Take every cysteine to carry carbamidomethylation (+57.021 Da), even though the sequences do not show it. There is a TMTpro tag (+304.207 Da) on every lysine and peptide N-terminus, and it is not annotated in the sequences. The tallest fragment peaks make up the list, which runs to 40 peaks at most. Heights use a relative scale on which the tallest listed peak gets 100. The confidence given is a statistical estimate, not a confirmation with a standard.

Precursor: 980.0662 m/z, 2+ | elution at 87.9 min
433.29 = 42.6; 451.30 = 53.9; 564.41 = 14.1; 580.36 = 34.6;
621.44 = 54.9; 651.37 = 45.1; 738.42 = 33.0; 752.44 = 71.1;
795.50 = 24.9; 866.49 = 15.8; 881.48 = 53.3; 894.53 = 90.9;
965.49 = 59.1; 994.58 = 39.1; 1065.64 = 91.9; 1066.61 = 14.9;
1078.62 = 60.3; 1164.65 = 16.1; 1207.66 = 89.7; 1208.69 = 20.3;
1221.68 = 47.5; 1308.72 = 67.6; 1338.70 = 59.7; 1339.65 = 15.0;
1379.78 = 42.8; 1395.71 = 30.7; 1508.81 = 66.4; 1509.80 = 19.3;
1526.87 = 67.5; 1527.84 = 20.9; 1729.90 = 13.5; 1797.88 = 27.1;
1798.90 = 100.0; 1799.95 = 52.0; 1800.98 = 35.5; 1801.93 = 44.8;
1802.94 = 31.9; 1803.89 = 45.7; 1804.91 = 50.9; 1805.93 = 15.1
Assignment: QFASGVALEMGLK, probability 99%
PTMs: only the fixed ones
Elemental formula: C76[13C]14H149N17[15N]4O24S
Precursor error: +1.1 ppm
Intensity explained: 76%
Bond coverage: 12 of 12
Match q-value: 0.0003
Protein match: Iron(III) dicitrate transport system, periplasmic iron-binding protein FecB (KY5_3421, A0A291Q9R6)
Location: 227-239
Protein's organism: Streptomyces formicae
Observed mass: 1958.118 Da
Assignments:
433.29 b1
451.30 y1
564.41 y2
580.36 b2
621.44 y3
651.37 b3
738.42 b4
752.44 y4
795.50 b5
866.49 a6
881.48 y5
894.53 b6
965.49 b7
994.58 y6
1065.64 y7
1066.61 y7 isotope
1078.62 b8
1164.65 y8
1207.66 b9
1208.69 b9 isotope
1221.68 y9
1308.72 y10
1338.70 b10
1339.65 b10 isotope
1379.78 y11
1395.71 b11
1508.81 b12
1526.87 y12
1527.84 y12 isotope

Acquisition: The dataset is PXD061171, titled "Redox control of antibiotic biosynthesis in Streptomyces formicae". Organism: Streptomyces formicae. Conditions of this sample: material: whole-cell biomass; medium: SFM agar; time: 5 days growth. Proteolysis: trypsin. Measured on Orbitrap Eclipse (CID). The fragment scans are low resolution (about ±0.5 m/z).